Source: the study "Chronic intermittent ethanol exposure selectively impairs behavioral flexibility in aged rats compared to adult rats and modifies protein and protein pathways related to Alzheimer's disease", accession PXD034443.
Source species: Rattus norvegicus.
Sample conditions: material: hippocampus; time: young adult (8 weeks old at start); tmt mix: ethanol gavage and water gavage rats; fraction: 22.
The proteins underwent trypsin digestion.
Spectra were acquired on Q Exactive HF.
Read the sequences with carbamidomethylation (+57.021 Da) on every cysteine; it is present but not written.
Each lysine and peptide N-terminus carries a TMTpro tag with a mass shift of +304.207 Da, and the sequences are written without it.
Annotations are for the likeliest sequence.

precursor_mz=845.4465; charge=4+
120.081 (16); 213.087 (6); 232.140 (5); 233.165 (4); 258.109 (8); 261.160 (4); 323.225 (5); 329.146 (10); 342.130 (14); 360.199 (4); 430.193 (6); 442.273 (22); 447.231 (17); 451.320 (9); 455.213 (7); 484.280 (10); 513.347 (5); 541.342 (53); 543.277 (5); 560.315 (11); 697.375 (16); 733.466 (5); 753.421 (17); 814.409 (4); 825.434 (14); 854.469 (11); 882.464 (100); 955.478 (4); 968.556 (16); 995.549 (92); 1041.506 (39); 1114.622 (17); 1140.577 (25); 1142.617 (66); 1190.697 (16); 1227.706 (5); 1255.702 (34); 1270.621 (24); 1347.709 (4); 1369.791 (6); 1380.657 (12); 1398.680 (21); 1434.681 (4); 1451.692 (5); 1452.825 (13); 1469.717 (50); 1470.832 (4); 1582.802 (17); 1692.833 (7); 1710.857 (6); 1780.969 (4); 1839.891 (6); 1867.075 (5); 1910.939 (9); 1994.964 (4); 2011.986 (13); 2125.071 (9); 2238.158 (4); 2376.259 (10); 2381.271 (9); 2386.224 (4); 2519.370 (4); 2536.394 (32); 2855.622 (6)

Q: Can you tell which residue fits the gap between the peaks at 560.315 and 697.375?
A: The peaks are 137.060 apart, matching histidine (H) with residue mass 137.059.

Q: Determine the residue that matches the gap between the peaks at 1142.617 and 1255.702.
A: Delta = 113.085; match: leucine or isoleucine (L/I) (residue mass 113.084).

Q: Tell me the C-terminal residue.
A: Arginine (R).

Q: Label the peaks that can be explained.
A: y2 +GR 232.140, y3 +Q 360.199, y4 +S 447.231, y5 +L 560.315, y6 +H 697.375, y7 +Q 825.434, y9 +SE 1041.506, y10 +V 1140.577, y17^2 955.478, b1 +H 442.273, b2 +V 541.342, b4 +PD 753.421, b5 +E 882.464, b6 +I 995.549, b7 +F 1142.617, b8 +L 1255.702, y12-17 1380.657, y13-17 1451.692, y15-17 1692.833, a2 513.347, a5 854.469, a7 1114.622, a8 1227.706, internal PD 213.087, internal IF-28 233.165, internal EQ 258.109, internal IF 261.160, internal AEQ 329.146, internal PDE 342.130, internal TAEQ 430.193, internal PDEI 455.213, imm F 120.081

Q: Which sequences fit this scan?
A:
  HVPDEIFLLTAEQIAQEVSEQHLSQGR: secure

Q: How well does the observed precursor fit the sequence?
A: Calc. m/z 845.4458, error +0.8 ppm.

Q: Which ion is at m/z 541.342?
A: mz=541.342; ion=b2; description=the first 2 residues (HV), charge 1+

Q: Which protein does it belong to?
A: Malic enzyme (Me3, A0A0G2K4C6), residues 561 to 587; the same sequence is also encoded elsewhere (other genes: 1).